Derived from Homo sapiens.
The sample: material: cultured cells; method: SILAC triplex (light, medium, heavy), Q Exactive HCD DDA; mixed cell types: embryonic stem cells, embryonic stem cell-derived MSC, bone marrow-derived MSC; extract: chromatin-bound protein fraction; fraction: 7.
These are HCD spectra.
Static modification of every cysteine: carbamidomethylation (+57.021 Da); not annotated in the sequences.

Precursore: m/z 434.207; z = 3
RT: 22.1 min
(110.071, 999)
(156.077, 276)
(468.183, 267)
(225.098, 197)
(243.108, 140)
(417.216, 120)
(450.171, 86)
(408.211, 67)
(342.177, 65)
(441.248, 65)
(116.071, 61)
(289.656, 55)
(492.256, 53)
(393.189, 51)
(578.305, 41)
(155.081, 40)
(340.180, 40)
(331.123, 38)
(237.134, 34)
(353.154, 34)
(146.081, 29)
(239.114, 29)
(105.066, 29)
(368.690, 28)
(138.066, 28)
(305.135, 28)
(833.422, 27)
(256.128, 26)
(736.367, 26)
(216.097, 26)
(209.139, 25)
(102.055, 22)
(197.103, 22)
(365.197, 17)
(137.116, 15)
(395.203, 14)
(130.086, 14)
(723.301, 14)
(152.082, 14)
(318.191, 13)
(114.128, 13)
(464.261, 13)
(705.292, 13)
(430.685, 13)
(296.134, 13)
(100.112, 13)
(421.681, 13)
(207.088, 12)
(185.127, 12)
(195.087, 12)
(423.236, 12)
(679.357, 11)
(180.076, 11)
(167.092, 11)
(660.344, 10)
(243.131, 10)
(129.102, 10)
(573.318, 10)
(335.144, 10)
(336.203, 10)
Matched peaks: 156.08 y1 +H; 243.11 y2 +S; 342.18 y3 +V; 441.25 y4 +V; 578.31 y5 +H; 289.66 y5++; 679.36 y6 +T; 340.18 y6++; 736.37 y7 +G; 368.69 y7++; 833.42 y8 +P; 417.22 y8++; 225.10 b2 +HS; 353.15 b3 +Q; 468.18 b4 +D; 723.30 b7 +PGT; 430.69 b8++ +H; 138.07 y1-H2O; 423.24 y4-H2O; 408.21 y8-H2O++; 207.09 b2-H2O; 335.14 b3-H2O; 450.17 b4-H2O; 705.29 b7-H2O; 421.68 b8-H2O++; 197.10 a2; 155.08 int(PG); 209.14 int(HV-CO); 216.10 int(SQ); 237.13 int(HV); 239.11 int(TH); 256.13 int(PGT); 296.13 int(GTH); 331.12 int(SQD); 336.20 int(HVV); 393.19 int(PGTH); 395.20 int(GTHV); 492.26 int(PGTHV); 110.07 imm. H
Sequences that fit:
- HSQDPGTHVVSH 99%
Mods: none
Protein match: Nucleolar protein 11 (NOL11, Q9H8H0)
Organism: Homo sapiens